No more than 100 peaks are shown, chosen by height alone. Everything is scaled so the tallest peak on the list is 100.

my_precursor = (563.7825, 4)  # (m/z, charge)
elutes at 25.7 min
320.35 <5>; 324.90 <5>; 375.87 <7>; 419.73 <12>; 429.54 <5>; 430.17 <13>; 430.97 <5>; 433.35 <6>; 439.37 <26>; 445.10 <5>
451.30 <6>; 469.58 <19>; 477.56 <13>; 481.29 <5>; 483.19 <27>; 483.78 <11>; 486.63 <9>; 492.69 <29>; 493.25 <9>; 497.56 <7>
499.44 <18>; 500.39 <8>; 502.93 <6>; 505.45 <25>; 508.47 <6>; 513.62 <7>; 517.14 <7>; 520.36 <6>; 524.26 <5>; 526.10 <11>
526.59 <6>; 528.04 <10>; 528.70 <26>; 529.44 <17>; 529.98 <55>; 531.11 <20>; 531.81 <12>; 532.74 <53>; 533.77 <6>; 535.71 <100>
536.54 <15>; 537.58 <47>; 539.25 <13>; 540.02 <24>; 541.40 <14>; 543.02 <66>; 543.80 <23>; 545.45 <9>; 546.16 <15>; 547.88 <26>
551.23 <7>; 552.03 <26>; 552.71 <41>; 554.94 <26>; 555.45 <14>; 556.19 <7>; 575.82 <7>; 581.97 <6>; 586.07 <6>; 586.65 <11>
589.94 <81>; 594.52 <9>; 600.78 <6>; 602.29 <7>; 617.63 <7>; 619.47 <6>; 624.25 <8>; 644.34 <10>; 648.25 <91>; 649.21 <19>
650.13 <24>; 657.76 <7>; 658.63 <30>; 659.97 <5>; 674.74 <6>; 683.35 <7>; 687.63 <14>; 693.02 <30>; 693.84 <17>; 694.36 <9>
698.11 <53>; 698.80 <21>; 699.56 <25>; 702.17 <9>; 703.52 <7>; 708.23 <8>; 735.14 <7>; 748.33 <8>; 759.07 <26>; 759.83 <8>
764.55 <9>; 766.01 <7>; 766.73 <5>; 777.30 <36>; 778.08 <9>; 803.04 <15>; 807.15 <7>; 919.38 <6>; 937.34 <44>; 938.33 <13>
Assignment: [+304.2071]-TK[+304.2071]PENHC[+57.0215]EPC[+57.0215]SER
Probability: 0.99
Formula: C80[13C]14H152N24[15N]4O31S2
Calculated monoisotopic mass: 2251.0971 Da
Cleavages seen: 7 of 12
Protein: Isoform VEGF-1 of Vascular endothelial growth factor A, long form (Vegfa, Q00731-2)
Position in protein: 136-148
Measured neutral mass: 2251.101 Da
Annotation: 551.23: y4 | 648.25: y5 +P | 777.30: y6 +E | 937.34: y7 +C[+57.0215] | 537.58: y8++ +H | 419.73: b2++ +[+304.2071]-TK[+304.2071] | 532.74: b4++ +PE | 589.94: b5++ +N | 658.63: b6++ +H | 803.04: b8++ +C[+57.0215]E | 535.71: b8+++ | 649.21: y5 M+1 | 938.33: y7 M+1

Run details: This sample is of Mus musculus origin. Experimental condition: material: retina; mixed conditions: nine mouse strains at 4, 12 and 18 months, both sexes, plus pooled carrier channel. Proteins were subjected to digestion with trypsin. Setup: Orbitrap Eclipse, CID. MS2 resolution: low (0.5 m/z tolerance).